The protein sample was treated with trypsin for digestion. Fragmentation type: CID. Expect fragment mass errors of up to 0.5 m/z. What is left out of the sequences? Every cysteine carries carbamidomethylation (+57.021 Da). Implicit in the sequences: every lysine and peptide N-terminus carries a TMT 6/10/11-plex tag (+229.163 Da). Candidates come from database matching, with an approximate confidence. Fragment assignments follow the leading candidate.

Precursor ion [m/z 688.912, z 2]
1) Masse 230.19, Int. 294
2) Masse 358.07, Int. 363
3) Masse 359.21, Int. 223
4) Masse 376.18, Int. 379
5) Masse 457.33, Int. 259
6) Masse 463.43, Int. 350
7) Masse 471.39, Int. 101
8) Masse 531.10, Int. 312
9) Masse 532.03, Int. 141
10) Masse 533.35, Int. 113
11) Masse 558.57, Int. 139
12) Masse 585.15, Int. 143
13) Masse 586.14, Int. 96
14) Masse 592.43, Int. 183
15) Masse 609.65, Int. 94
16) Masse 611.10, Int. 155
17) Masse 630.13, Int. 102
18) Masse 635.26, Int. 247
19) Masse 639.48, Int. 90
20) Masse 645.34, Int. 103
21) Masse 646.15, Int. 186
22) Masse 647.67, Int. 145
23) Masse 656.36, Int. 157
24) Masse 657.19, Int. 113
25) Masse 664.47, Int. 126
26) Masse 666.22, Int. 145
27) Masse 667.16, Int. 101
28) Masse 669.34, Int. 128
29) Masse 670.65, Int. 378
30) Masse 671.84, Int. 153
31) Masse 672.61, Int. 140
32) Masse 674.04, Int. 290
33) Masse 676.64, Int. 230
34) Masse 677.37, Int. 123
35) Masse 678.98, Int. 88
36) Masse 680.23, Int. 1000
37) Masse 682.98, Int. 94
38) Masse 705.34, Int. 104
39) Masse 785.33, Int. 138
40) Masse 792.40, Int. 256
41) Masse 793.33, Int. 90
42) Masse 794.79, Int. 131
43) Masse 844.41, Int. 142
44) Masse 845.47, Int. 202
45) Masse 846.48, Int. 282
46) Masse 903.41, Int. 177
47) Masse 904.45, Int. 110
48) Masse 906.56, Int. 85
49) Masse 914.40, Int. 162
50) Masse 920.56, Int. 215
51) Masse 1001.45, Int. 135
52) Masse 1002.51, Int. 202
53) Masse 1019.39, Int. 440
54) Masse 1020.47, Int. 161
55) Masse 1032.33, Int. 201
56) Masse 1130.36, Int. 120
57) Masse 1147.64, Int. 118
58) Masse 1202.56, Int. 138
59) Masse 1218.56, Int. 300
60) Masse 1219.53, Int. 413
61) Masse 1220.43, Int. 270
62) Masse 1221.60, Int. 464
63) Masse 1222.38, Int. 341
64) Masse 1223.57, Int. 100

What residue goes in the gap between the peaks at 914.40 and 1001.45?
With a residue mass of 87.03, serine (S) matches the gap of 87.05.

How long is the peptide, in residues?
8 residues long.

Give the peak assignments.
376.18: y1
463.43: y2
592.43: y3
705.34: y4
792.40: y5
920.56: y6
1019.39: y7
358.07: b1
457.33: b2
585.15: b3
785.33: b5
914.40: b6
1001.45: b7
903.41: y6-NH3
1002.51: y7-NH3
680.23: p-H2O^2
793.33: y5+i
904.45: y6-NH3+i
1020.47: y7+i

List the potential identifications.
1) QVQSIESK (confidence 99%)

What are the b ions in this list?
b1, b2, b3, b5, b6 and b7.

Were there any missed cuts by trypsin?
None were missed.

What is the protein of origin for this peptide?
Potassium voltage-gated channel subfamily KQT member 5 (KCNQ5, Q9NR82, Homo sapiens), residues 612 to 619; it is shared, with other genes numbering 1.

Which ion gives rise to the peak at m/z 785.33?
Assignment for m/z 785.33: b5, i.e. the first 5 residues (QVQSI), charge 1+.